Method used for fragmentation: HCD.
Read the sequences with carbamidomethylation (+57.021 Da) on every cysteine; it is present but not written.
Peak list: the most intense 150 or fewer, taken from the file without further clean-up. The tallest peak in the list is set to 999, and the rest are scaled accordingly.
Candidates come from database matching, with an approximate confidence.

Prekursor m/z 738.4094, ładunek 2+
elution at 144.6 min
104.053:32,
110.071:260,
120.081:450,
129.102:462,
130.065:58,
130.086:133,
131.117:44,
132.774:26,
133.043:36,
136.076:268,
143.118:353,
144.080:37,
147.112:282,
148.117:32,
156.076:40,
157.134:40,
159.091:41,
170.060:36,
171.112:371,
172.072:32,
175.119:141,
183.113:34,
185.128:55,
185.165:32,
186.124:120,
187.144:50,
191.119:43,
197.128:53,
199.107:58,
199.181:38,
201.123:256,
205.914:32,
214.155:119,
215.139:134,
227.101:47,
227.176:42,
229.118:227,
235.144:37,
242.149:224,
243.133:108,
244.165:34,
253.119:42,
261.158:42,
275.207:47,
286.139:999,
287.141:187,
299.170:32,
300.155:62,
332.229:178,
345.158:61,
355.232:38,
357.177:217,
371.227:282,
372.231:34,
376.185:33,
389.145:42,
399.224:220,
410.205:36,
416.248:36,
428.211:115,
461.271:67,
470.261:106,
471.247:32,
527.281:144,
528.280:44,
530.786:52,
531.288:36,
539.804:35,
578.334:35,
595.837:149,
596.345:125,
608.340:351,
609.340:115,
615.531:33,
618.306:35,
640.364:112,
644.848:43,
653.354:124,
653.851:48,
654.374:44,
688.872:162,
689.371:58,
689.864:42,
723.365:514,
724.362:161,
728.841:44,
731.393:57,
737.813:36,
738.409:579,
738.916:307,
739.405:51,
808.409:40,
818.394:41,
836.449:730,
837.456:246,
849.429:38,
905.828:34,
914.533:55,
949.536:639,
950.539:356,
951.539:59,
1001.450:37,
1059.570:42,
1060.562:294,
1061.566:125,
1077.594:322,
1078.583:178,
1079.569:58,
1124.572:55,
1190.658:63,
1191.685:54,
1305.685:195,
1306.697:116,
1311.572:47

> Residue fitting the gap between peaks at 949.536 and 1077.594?
The residue mass of glutamine (Q) is 128.059, which matches the gap of 128.058.

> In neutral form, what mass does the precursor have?
Take the m/z, subtract 1.00728, multiply what remains by 2, and you get 1474.804 Da.

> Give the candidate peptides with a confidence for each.
VADLQLIDFEGKK [firm, 99%]

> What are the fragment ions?
147.112,y1
275.207,y2
332.229,y3
461.271,y4
608.340,y5
723.365,y6
836.449,y7
949.536,y8
1077.594,y9
595.837,y10(2+)
653.354,y11(2+)
688.872,y12(2+)
171.112,b2
286.139,b3
399.224,b4
527.281,b5
640.364,b6
129.102,y1-H2O
130.086,y1-NH3
1060.562,y9-NH3
530.786,y9-NH3(2+)
143.118,a2
371.227,a4
738.409,parent(2+)
186.124,GK internal
199.181,LI-CO internal
201.123,DL-CO internal
214.155,LQ-CO internal
227.176,LI internal
229.118,DL internal
242.149,LQ internal
300.155,ADL internal
355.232,LQL internal
357.177,DLQ internal
376.185,IDF internal
428.211,ADLQ internal
470.261,DLQL internal
120.081,immonium F
148.117,y1 M+1
287.141,b3 M+1
372.231,a4 M+1
528.280,b5 M+1
531.288,y9-NH3(2+) M+1
609.340,y5 M+1
653.851,y11(2+) M+1
689.371,y12(2+) M+1
724.362,y6 M+1
738.916,parent(2+) M+1
837.456,y7 M+1
950.539,y8 M+1
951.539,y8 M+2
1061.566,y9-NH3 M+1

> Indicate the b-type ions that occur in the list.
b2, b3, b4, b5 and b6.

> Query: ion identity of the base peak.
m/z 286.139 is assigned as b3, that is, the first 3 residues (VAD), charge 1+.

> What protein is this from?
Calcium-binding protein 39 (CAB39, Q9Y376), residues 84 to 96.